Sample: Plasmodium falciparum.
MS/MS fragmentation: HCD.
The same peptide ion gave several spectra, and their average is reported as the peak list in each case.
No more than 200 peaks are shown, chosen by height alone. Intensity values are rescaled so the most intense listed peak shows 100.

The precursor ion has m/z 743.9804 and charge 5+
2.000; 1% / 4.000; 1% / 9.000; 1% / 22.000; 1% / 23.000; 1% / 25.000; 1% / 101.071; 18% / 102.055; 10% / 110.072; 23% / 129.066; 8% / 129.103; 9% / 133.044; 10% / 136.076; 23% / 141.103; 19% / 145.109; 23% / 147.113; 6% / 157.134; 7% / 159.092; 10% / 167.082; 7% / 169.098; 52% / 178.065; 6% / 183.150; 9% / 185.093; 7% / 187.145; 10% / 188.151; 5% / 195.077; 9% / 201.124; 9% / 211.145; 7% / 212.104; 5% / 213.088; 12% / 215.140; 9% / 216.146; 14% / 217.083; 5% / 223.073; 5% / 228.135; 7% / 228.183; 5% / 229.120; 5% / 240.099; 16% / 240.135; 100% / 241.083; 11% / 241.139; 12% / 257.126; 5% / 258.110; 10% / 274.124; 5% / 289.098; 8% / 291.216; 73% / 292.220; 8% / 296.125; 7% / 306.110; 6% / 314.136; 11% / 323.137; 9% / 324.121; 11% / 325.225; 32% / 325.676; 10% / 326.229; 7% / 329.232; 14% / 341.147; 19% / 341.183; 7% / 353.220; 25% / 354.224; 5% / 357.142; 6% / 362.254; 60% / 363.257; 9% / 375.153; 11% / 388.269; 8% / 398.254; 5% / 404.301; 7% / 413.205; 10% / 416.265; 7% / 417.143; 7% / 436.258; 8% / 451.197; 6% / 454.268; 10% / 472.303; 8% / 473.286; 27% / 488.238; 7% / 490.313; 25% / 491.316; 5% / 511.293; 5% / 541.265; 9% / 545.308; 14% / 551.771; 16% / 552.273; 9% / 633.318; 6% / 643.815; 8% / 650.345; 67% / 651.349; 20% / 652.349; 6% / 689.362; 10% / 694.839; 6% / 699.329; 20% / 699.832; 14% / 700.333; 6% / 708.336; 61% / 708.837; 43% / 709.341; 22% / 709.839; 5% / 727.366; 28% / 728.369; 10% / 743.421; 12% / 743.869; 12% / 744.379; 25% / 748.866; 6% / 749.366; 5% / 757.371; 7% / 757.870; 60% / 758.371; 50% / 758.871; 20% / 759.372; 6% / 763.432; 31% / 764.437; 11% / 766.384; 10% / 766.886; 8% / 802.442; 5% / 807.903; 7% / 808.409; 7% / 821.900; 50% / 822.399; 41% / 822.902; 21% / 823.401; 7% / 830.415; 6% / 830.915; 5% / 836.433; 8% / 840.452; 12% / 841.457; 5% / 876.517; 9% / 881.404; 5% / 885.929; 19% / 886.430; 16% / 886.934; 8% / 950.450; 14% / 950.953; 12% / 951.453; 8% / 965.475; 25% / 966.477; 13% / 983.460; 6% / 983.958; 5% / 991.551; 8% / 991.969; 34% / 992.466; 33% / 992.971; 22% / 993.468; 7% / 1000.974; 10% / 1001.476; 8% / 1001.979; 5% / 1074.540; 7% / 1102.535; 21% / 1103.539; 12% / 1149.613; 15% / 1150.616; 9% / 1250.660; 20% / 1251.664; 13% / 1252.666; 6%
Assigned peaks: 291.22 is y1 +K[iTRAQ4plex]; 362.25 is y2 +A; 490.31 is y3 +Q; 650.35 is y4 +C[Carbamidomethyl]; 325.68 is y4++; 763.43 is y5 +L; 876.52 is y6 +I; 991.55 is y7 +D; 1149.61 is y9 +GT; 1250.66 is y10 +T; 216.15 is b1 +[iTRAQ4plex]-A; 329.23 is b2 +I; 416.27 is b3 +S; 545.31 is b4 +E; 689.36 is b6 +SG; 836.43 is b7 +F; 965.48 is b8 +E; 1102.54 is b9 +H; 551.77 is b9++; 643.82 is b11++ +PS; 708.34 is b12++ +E; 757.87 is b13++ +V; 821.90 is b14++ +Q; 885.93 is b15++ +Q; 950.45 is b16++ +E; 1000.97 is b17++ +T; 472.30 is y3-H2O; 473.29 is y3-NH3; 633.32 is y4-NH3; 398.25 is b3-H2O; 699.33 is b12-H2O++; 748.87 is b13-H2O++; 991.97 is b17-H2O++; 188.15 is a1; 388.27 is a3; 1074.54 is a9; 141.10 is int(PA-CO); 167.08 is int(PS-H2O); 169.10 is int(PA); 183.15 is int(IP-CO); 185.09 is int(PS); 187.15 is int(TI-CO); 201.12 is int(IS); 211.15 is int(IP); 215.14 is int(TI); 217.08 is int(SE); 228.14 is int(VQ); 229.12 is int(EV); 240.10 is int(QE-H2O); 240.14 is int(PAA); 257.13 is int(QQ); 258.11 is int(QE); 274.12 is int(LC[Carbamidomethyl]); 289.10 is int(C[Carbamidomethyl]Q); 296.13 is int(PSE-H2O); 314.14 is int(PSE); 353.22 is int(IPAA); 375.15 is int(TGTD); 413.21 is int(PSEV); 451.20 is int(EHPS); 454.27 is int(PAAIT); 511.29 is int(PAAITG); 541.27 is int(PSEVQ); 101.07 is Imm-Q; 102.06 is Imm-E; 110.07 is Imm-H; 133.04 is Imm-C(cam); 145.11 is intact tag; 241.14 is int(PAA) M+1; 292.22 is y1 M+1; 354.22 is int(IPAA) M+1; 363.26 is y2 M+1; 491.32 is y3 M+1; 552.27 is b9++ M+1; 651.35 is y4 M+1; 652.35 is y4 M+2; 699.83 is b12-H2O++ M+1; 700.33 is b12-H2O++ M+2; 708.84 is b12++ M+1; 709.34 is b12++ M+2; 709.84 is b12++ M+3; 749.37 is b13-H2O++ M+1; 758.37 is b13++ M+1; 758.87 is b13++ M+2; 759.37 is b13++ M+3; 764.44 is y5 M+1; 822.40 is b14++ M+1; 822.90 is b14++ M+2; 823.40 is b14++ M+3; 886.43 is b15++ M+1; 886.93 is b15++ M+2; 950.95 is b16++ M+1; 951.45 is b16++ M+2; 966.48 is b8 M+1; 992.47 is b17-H2O++ M+1; 992.97 is b17-H2O++ M+2; 993.47 is b17-H2O++ M+3; 1001.48 is b17++ M+1; 1001.98 is b17++ M+2; 1103.54 is b9 M+1; 1150.62 is y9 M+1; 1251.66 is y10 M+1; 1252.67 is y10 M+2
Likeliest peptide: [iTRAQ4plex]-AISESGFEHPSEVQQETIPAAITGTDILC[Carbamidomethyl]QAK[iTRAQ4plex] (99%)
Mods: an iTRAQ 4-plex tag on the N-terminus, carbamidomethylation on C29 and an iTRAQ 4-plex tag on K32 | Chemical formula: C155[13C]6H259N41[15N]2O55S | Calculated mass: 3714.8654 Da | Matched intensity: 81% | Bond coverage: 24 of 31